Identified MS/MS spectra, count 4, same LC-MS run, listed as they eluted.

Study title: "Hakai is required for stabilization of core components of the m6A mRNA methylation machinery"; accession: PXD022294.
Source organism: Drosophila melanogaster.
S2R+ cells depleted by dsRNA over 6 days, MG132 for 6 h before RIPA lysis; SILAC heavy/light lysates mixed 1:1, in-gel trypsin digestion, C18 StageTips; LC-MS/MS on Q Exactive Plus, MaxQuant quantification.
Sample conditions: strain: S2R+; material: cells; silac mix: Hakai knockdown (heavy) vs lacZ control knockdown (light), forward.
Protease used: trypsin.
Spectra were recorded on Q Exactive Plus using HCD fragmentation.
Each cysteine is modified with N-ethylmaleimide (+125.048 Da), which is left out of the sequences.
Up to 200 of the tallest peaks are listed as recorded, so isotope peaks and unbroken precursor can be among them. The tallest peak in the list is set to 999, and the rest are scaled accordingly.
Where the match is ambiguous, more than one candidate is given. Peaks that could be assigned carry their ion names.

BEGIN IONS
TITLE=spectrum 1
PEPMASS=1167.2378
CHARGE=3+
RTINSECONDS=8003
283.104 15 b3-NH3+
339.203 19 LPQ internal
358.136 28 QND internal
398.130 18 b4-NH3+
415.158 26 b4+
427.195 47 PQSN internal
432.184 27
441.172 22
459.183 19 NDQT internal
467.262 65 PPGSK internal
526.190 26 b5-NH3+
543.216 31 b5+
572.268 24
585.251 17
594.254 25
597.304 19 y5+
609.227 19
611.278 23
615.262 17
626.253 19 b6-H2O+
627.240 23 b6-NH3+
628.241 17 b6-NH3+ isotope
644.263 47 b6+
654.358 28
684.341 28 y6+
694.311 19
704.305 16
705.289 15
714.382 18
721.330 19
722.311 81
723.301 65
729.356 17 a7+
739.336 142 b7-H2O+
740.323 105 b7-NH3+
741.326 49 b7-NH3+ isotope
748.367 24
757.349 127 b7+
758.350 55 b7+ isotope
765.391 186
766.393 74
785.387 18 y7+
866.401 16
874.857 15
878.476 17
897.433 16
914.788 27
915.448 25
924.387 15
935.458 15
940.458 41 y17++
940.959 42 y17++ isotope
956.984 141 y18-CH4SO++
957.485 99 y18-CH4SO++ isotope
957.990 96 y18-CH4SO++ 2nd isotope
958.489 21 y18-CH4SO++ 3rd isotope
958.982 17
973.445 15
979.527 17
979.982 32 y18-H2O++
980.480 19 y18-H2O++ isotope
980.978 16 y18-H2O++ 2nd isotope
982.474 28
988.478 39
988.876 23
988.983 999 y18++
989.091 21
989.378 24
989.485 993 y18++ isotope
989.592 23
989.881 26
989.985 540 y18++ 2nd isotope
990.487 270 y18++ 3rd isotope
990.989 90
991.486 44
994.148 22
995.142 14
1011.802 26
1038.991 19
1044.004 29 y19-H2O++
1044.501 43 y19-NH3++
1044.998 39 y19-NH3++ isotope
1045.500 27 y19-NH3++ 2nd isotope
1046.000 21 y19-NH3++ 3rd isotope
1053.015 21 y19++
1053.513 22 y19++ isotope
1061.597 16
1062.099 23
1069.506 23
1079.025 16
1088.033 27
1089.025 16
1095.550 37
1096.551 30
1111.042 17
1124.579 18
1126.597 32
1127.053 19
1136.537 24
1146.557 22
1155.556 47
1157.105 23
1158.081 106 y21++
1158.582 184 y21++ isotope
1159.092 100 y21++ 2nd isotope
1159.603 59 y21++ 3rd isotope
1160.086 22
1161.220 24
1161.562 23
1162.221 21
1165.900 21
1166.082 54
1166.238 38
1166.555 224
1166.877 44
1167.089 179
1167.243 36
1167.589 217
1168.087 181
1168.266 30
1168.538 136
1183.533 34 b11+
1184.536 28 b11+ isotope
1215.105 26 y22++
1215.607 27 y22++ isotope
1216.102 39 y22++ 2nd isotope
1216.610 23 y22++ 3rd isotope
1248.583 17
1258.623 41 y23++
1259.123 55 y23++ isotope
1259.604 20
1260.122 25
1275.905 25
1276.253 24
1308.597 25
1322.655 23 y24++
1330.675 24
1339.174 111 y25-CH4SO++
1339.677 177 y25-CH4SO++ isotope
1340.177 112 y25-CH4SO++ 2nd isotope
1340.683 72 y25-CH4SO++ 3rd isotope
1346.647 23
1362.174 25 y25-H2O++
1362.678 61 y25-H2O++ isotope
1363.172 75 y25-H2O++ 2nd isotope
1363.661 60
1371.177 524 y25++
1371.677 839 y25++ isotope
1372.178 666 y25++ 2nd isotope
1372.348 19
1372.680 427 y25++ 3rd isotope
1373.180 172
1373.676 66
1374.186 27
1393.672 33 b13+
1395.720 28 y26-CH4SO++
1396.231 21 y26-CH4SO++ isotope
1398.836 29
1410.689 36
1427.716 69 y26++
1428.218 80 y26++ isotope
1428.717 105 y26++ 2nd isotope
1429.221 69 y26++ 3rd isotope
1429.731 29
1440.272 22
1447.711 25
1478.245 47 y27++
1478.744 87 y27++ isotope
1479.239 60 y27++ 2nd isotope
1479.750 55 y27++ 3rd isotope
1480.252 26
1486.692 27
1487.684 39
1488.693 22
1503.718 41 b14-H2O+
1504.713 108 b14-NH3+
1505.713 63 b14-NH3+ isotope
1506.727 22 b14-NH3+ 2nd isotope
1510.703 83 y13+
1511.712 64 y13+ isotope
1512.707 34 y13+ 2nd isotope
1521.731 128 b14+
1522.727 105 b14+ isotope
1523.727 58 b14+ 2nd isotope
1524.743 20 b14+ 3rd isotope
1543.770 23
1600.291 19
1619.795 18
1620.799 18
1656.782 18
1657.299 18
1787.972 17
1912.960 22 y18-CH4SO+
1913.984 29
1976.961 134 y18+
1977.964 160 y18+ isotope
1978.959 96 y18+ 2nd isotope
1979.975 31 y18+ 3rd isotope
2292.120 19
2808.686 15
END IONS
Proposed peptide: GQNDQTLPQSNPLQPPGSKPYGNFFTSFGM(+15.99)VK isolated at M+2
Assignment confidence: confident, 98%

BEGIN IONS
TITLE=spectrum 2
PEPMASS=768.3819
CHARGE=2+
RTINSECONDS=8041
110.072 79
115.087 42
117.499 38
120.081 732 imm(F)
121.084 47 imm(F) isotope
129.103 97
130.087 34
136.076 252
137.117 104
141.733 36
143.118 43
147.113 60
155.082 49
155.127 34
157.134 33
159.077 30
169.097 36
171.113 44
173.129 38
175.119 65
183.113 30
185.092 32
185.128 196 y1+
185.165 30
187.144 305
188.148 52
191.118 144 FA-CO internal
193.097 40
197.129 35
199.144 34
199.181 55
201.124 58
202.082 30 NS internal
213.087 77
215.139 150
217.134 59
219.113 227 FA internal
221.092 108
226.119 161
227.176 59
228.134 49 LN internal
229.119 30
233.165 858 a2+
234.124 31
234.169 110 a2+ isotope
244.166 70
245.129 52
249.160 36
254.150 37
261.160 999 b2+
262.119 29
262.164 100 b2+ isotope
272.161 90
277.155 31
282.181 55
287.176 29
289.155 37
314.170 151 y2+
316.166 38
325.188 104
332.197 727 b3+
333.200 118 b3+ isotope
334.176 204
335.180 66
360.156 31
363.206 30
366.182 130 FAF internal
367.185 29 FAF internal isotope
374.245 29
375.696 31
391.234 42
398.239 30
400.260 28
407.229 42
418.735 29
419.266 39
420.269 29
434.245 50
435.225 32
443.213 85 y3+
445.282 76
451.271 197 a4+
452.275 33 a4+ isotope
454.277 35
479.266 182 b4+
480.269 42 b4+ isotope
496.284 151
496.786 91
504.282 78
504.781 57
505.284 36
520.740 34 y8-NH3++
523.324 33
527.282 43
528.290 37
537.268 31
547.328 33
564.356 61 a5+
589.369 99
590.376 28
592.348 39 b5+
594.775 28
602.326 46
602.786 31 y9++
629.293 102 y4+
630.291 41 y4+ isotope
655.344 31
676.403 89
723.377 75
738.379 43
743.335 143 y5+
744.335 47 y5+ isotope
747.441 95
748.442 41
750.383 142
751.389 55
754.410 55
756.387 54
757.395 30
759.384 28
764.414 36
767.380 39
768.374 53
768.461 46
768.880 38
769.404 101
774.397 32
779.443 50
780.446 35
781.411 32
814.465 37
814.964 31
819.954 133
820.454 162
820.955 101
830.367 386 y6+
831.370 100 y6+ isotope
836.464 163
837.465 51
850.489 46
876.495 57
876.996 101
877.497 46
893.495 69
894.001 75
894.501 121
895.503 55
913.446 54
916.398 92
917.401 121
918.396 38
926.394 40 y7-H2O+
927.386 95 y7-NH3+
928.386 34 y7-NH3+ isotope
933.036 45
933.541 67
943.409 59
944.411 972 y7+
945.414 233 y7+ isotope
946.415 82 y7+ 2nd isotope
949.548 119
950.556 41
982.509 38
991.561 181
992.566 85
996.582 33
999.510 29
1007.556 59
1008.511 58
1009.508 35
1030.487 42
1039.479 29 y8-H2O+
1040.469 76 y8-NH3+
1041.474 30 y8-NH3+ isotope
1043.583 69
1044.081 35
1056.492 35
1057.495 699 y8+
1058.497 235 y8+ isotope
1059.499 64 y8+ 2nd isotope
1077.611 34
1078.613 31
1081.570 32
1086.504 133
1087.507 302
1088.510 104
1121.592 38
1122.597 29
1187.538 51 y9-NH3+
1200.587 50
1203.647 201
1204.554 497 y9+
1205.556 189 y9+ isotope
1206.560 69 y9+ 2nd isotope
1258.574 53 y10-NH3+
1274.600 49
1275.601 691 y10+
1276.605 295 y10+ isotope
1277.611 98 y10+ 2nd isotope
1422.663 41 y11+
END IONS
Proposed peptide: LFAFLNSNWEER(+10.01)
Assignment confidence: confident, 99%

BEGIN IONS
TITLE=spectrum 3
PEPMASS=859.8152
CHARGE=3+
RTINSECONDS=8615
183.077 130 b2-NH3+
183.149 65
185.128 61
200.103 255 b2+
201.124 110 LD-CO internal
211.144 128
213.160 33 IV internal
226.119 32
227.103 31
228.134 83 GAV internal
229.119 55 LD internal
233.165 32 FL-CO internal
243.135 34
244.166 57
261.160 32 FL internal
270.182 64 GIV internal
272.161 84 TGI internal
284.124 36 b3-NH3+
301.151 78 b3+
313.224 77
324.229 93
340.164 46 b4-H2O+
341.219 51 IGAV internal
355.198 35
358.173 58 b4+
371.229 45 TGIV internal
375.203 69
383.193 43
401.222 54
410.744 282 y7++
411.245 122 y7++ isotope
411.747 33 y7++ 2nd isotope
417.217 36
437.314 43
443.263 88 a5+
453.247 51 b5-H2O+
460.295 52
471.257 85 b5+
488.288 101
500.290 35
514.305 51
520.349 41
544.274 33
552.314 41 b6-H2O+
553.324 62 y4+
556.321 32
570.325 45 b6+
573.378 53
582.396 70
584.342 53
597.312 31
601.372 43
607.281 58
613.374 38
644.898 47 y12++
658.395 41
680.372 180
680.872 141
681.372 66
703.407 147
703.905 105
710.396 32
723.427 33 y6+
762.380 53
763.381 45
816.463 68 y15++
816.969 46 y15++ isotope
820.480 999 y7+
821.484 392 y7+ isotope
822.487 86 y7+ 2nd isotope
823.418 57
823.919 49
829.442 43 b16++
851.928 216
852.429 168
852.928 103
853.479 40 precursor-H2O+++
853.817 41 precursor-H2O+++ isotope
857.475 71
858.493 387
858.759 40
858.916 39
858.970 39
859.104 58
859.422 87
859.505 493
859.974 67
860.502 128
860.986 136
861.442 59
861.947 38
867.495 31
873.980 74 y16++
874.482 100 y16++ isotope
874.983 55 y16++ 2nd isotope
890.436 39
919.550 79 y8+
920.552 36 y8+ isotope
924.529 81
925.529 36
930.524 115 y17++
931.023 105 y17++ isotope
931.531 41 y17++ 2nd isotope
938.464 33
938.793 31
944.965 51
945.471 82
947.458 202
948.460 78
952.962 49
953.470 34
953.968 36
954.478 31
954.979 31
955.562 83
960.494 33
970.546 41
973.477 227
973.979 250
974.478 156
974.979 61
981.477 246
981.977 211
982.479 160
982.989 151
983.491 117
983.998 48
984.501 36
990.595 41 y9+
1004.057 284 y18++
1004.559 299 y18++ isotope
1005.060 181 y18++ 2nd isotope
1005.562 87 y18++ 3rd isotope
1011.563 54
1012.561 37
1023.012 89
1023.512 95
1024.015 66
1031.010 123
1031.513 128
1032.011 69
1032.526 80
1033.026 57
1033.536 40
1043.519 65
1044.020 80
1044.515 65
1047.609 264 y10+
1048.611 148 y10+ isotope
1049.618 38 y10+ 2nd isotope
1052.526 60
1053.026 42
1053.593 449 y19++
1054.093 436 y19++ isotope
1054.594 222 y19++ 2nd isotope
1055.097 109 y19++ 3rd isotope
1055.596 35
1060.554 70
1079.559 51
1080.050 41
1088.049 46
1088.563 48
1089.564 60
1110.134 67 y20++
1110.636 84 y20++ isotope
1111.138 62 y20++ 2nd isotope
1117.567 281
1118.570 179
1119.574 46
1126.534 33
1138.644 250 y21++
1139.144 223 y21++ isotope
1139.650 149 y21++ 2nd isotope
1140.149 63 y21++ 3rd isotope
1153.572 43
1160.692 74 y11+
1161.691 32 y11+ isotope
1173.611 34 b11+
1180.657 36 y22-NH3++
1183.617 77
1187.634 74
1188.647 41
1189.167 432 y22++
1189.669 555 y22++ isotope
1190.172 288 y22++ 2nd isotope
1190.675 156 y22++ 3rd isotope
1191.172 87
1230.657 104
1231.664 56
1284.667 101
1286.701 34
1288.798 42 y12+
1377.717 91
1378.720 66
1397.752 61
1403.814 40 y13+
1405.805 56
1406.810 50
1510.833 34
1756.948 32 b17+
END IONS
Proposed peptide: AQTGIVFLDEVDKIGAVPGIHQLR isolated at M+1
Assignment confidence: confident, 99%

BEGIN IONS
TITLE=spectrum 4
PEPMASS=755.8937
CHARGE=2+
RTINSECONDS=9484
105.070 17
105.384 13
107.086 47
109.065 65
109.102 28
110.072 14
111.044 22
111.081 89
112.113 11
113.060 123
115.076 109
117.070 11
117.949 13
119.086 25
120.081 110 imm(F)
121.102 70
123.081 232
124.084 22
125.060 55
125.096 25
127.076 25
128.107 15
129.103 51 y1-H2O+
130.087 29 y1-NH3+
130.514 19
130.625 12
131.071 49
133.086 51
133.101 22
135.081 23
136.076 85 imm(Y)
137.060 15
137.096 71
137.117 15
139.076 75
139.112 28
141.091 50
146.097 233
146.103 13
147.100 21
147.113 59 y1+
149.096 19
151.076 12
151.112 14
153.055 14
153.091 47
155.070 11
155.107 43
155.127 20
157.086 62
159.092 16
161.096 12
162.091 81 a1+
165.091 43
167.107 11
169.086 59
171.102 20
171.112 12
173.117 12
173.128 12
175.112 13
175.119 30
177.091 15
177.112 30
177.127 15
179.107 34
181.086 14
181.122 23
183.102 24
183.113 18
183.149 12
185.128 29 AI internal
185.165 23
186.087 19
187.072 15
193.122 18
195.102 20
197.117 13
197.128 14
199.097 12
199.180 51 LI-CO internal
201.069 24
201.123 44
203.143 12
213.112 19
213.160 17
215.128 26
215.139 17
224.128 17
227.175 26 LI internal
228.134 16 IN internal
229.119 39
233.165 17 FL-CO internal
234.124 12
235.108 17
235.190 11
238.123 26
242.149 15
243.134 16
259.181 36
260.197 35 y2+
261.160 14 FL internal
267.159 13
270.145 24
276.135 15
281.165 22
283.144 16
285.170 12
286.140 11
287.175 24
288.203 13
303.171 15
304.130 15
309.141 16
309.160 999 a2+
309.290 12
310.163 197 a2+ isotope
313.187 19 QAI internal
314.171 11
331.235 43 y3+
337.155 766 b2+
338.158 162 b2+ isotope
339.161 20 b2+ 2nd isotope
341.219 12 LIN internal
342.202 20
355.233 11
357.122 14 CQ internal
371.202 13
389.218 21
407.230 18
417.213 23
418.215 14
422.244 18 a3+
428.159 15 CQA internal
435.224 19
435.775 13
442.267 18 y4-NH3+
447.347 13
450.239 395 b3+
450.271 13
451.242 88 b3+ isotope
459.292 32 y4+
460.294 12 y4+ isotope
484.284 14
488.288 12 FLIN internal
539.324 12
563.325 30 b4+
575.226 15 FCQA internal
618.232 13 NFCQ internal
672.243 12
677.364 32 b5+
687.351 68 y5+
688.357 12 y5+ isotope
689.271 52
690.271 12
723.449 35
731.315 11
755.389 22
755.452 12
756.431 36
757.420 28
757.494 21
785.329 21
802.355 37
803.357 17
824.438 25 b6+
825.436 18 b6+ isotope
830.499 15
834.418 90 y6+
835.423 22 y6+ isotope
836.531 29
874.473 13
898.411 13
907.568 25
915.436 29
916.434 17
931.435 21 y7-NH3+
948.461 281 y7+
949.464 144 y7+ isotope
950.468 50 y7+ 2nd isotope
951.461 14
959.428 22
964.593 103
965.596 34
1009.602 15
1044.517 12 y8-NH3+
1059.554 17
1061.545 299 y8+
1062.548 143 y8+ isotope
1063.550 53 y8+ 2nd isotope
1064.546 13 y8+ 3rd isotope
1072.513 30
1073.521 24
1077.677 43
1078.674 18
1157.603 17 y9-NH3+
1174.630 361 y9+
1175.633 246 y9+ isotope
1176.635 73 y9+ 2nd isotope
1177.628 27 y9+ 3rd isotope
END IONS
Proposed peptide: (+26.02)-YFLINFCQAIK
Assignment confidence: fairly confident, 85%
Runners-up: other [doubtful, 15%]